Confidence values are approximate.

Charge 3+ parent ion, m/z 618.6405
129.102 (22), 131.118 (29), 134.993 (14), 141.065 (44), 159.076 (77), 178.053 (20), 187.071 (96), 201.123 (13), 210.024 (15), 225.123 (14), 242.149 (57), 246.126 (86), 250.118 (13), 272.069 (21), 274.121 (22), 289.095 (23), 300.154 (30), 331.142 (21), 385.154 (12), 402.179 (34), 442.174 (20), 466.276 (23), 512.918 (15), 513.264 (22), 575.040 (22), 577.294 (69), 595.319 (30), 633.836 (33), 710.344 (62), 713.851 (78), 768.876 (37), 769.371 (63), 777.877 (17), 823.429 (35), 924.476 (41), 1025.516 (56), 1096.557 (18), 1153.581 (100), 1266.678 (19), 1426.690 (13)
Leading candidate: GELQC(cam)IGATTIDEYRK, probability 50%; GELQC(cam)IGATTLDEYRK, probability 50%
The I/L forms fit the peaks equally well.
Measured neutral mass: 1852.900 Da
Explained peaks, assuming the first: 1153.581 -> y10, 187.071 -> b2, 246.126 -> int. C(cam)I-CO, 713.851 -> y12²⁺, 159.076 -> a2, 577.294 -> y10²⁺, 769.371 -> y13-NH3²⁺, 710.344 -> y5, 242.149 -> int. LQ, 1025.516 -> y8, 924.476 -> y7, 768.876 -> y13-H2O²⁺, 823.429 -> y6, 402.179 -> int. LQC(cam), 633.836 -> y11²⁺, 300.154 -> b3, 595.319 -> y4, 466.276 -> y3, 289.095 -> int. QC(cam), 274.121 -> int. C(cam)I, 129.102 -> y1-H2O, 513.264 -> y8²⁺, 331.142 -> int. C(cam)IG, 1096.557 -> y9, 777.877 -> y13²⁺, 1426.690 -> y12

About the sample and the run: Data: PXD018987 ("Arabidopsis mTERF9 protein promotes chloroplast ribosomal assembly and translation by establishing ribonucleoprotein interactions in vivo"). The sample is from Arabidopsis thaliana. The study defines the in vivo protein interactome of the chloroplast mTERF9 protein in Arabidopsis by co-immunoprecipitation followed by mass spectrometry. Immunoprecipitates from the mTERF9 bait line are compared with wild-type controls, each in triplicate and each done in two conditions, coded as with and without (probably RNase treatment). Spectrometer: Q Exactive.